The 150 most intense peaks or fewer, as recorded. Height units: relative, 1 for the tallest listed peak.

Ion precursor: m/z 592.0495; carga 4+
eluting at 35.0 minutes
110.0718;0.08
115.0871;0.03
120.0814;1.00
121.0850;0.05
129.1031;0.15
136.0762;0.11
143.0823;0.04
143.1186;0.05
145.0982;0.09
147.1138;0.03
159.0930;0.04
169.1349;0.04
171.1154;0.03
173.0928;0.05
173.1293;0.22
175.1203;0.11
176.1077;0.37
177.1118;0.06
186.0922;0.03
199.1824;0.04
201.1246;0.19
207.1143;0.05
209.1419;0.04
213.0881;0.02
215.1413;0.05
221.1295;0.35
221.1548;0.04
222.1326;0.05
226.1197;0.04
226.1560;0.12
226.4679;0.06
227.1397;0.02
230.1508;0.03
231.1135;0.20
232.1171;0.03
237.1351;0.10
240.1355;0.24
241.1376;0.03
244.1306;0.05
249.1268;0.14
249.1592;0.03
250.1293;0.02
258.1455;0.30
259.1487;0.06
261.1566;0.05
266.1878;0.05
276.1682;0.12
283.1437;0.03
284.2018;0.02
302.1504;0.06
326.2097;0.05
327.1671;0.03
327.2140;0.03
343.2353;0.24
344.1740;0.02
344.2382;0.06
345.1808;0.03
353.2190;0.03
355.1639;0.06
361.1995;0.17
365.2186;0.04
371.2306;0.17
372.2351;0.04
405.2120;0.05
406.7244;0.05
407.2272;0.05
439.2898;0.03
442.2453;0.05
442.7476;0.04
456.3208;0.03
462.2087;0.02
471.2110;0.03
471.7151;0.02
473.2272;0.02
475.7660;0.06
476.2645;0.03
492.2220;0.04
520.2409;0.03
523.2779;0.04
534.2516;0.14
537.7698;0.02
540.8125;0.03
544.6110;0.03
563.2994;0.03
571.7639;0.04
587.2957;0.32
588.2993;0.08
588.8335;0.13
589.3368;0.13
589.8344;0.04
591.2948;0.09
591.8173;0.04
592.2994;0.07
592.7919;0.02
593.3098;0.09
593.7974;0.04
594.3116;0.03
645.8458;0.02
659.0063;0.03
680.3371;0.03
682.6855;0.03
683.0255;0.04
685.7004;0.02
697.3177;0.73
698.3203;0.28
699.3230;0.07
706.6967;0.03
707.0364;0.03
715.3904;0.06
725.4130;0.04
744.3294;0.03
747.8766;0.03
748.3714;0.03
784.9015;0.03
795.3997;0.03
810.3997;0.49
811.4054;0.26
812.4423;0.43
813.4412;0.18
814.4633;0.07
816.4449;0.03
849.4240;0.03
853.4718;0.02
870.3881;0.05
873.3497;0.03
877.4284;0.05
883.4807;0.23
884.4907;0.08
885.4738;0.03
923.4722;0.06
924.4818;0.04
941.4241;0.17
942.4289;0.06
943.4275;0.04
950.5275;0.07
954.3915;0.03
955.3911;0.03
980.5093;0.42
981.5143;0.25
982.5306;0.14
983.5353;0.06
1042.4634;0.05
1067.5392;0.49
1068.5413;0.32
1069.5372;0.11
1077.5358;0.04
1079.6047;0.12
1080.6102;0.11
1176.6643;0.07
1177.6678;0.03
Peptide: FTAATLEHGM[Oxidation]NPPVAPKPEWR (confidence 99%)
Chemical formula: C107H161N29O30S
Theoretical neutral mass: 2364.1685 Da
Share of listed intensity explained: 34%
Bonds covered: 14 of 20
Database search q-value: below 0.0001
Measured neutral mass: 2364.169 Da
Stretches of unproven order: F1-T2, T5-E7, G9-M10, P13-V14, P18-E19
Matched peaks: 110.0718 = immonium H, 120.0814 = immonium F, 121.0850 = immonium F iso1, 159.0930 = immonium W, 175.1203 = y(1), 221.1295 = a(2), 222.1326 = a(2) iso1, 226.1197 = int. TAA-H2O, 231.1135 = b(2)-H2O, 232.1171 = b(2)-H2O iso1, 244.1306 = int. TAA, 249.1268 = b(2), 250.1293 = b(2) iso1, 302.1504 = b(3)-H2O, 344.1740 = y(2)-NH3, 345.1808 = int. TAAT, 361.1995 = y(2), 365.2186 = int. PPVA, 406.7244 = y(6)(2+), 407.2272 = y(6)(2+) iso1, 442.2453 = y(7)(2+), 442.7476 = y(7)(2+) iso1, 544.6110 = y(14)(3+), 587.2957 = y(4), 588.2993 = y(4) iso1, 588.8335 = y(10)(2+), 589.3368 = y(10)(2+) iso1, 589.8344 = y(10)(2+) iso2, 645.8458 = y(11)(2+), 659.0063 = y(17)(3+), 682.6855 = y(18)(3+), 683.0255 = y(18)(3+) iso1, 715.3904 = y(5), 747.8766 = y(13)(2+), 748.3714 = y(13)(2+) iso1, 812.4423 = y(6), 813.4412 = y(6) iso1, 883.4807 = y(7), 884.4907 = y(7) iso1, 1079.6047 = y(9), 1080.6102 = y(9) iso1, 1176.6643 = y(10), 1177.6678 = y(10) iso1
Apparently also in the isolation window: ISGLIYEETR (2+, m/z 590.81): 201.1246 = b(2), 258.1455 = b(3), 276.1682 = y(2), 371.2306 = b(4), 405.2120 = y(3), 534.2516 = y(4), 697.3177 = y(5), 810.3997 = y(6), 980.5093 = y(8), 1067.5392 = y(9)

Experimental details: The sample was digested using trypsin. Ion dissociation was performed by HCD.